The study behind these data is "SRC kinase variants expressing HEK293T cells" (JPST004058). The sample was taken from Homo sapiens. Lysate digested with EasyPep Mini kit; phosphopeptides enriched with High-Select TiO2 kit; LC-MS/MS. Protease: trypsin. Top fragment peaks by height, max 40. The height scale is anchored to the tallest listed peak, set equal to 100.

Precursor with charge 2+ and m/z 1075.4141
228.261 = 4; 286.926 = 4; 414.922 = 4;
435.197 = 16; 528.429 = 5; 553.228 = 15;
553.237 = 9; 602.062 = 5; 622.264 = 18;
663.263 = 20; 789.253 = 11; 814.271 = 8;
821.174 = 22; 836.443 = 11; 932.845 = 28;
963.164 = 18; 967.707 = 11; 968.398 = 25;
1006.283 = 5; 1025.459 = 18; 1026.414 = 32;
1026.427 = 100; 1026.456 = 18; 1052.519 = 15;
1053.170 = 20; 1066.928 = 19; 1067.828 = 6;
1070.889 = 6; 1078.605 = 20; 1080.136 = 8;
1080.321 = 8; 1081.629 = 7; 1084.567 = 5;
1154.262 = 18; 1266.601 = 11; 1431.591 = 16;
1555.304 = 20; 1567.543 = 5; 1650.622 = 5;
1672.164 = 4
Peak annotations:
435.197 → y3+
553.237 → b6+
1650.622 → y14-H2O+
622.264 → b7-H3PO4+
789.253 → b8-H3PO4+
1026.427 → p-H3PO4++
Candidate: SEAGHAS[Phospho]S[Phospho]PDSEVTSLC[Carbamidomethyl]QK (very weak, 35%) or another sequence or form (moderate, 65%)